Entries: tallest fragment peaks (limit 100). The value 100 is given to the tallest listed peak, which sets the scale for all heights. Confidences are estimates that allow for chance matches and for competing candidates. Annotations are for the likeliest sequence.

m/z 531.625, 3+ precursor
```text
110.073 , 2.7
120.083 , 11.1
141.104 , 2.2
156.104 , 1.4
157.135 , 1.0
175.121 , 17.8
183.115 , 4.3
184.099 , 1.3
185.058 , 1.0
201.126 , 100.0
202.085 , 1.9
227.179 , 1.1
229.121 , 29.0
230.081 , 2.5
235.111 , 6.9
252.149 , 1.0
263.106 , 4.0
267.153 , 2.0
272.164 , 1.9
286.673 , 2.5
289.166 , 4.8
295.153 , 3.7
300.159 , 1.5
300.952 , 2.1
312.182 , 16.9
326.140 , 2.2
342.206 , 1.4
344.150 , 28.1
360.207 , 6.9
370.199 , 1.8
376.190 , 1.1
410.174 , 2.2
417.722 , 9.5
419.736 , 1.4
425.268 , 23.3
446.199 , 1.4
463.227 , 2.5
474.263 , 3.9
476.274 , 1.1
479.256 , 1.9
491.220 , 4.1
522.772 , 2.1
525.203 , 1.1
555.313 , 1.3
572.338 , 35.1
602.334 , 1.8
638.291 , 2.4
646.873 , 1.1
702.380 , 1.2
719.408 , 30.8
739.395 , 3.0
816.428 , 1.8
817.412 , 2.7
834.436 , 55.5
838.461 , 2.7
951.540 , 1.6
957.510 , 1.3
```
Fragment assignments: 175.121 [y1 +R], 289.166 [y2 +N], 602.334 [y5 +VVD], 739.395 [y6 +H], 370.199 [y6++], 838.461 [y7 +V], 419.736 [y7++], 951.540 [y8 +I], 476.274 [y8++], 646.873 [y11++ +DLL], 230.081 [b2 +ND], 202.085 [a2], 110.073 [H immonium]
Best hit: NDADLLIVHVVDNR (confidence 90%)
PTMs: none | Monoisotopic mass: 1591.8318 Da | Bond coverage: 8 of 13 | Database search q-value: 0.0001 | Protein: Universal stress protein (RAK27_15665, A0AAW9JWV2) | Location: 35-48 | Residues the ladder does not order: N1-D2, D4-L6, V10-D12
Further peaks fit a co-eluting peptide: DLDFFIHR, 2+, precursor 531.78. Ions: 229.121 [b2], 312.182 [y2], 344.150 [b3], 425.268 [y3], 491.220 [b4], 572.338 [y4], 638.291 [b5], 719.408 [y5], 834.436 [y6]

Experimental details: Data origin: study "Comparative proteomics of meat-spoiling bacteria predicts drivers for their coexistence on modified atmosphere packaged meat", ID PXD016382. Conditions of this sample: material: bacterial cells; medium: meat simulation medium; time: exponential growth phase. Digestion: trypsin. Instrument: Q Exactive HF-X, HCD.